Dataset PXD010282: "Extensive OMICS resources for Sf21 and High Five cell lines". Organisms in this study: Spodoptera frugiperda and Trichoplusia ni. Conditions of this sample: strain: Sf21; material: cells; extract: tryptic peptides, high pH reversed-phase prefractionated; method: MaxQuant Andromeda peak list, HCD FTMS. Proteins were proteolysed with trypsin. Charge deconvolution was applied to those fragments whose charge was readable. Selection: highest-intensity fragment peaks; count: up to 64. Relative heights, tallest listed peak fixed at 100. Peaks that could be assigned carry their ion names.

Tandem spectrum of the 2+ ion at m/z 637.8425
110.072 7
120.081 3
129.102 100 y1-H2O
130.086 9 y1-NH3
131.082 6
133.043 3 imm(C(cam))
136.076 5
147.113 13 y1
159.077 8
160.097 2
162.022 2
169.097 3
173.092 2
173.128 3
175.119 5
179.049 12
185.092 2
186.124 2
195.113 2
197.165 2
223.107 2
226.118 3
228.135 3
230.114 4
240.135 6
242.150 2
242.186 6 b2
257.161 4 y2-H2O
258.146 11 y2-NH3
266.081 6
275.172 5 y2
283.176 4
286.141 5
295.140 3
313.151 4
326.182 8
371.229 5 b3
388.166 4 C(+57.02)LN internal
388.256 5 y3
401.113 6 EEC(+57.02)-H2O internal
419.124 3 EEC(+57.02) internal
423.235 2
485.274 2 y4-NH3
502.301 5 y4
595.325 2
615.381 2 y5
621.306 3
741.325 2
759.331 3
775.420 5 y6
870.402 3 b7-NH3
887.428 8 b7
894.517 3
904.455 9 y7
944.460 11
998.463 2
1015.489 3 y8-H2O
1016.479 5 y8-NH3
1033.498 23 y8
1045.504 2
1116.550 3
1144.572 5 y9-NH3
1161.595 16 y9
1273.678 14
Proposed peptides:
- IKEEC(+57.02)LNLQK | 55%
- LKEEC(+57.02)LNLQK | 40%
The sequence fits with Ile and with Leu.
Measured neutral mass: 1273.670 Da